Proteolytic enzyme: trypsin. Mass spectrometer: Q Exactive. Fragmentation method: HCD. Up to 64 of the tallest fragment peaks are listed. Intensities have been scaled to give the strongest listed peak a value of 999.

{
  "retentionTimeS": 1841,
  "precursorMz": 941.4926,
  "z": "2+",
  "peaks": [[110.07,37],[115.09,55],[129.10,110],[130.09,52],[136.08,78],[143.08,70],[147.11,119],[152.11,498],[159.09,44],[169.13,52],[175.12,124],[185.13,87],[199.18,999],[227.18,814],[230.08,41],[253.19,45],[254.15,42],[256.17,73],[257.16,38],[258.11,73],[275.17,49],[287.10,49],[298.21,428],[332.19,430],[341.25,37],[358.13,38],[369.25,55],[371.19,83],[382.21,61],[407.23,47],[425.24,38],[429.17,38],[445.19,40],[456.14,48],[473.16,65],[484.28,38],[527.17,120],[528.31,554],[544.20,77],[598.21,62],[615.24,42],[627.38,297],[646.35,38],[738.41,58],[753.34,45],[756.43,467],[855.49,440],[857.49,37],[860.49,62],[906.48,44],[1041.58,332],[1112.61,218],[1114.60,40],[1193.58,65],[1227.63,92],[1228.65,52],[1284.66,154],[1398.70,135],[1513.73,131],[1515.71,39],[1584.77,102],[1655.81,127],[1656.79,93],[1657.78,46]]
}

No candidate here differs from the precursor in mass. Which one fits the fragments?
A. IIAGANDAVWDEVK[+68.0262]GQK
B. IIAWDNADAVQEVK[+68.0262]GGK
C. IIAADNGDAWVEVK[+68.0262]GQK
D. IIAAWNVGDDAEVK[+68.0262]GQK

Answer: C
The number of matched b and y ions is 11 for A, 6 for B, 19 for C and 12 for D.

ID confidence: firm, 99%
Ions assigned: 115.09 is int(AA-CO) | 129.10 is y1-H2O | 130.09 is y1-NH3 | 143.08 is int(AA) | 147.11 is y1 | 159.09 is immonium W | 185.13 is int(IA) | 199.18 is a2 | 227.18 is b2 | 230.08 is int(DN) | 254.15 is int(K[+68.0262]G) | 256.17 is int(IAA) | 257.16 is y2-H2O | 258.11 is int(AAD) | 275.17 is y2 | 287.10 is int(DNG) | 298.21 is b3 | 332.19 is y3 | 341.25 is a4 | 358.13 is int(ADNG) | 369.25 is b4 | 371.19 is int(IAAD) | 382.21 is int(K[+68.0262]GQ) | 407.23 is int(EVK[+68.0262]-H2O) | 425.24 is int(EVK[+68.0262]) | 484.28 is b5 | 528.31 is y4 | 627.38 is y5 | 738.41 is y6-H2O | 753.34 is b8-NH3 | 756.43 is y6 | 855.49 is y7 | 1041.58 is y8 | 1112.61 is y9 | 1227.63 is y10 | 1284.66 is y11 | 1398.70 is y12 | 1513.73 is y13 | 1584.77 is y14 | 1655.81 is y15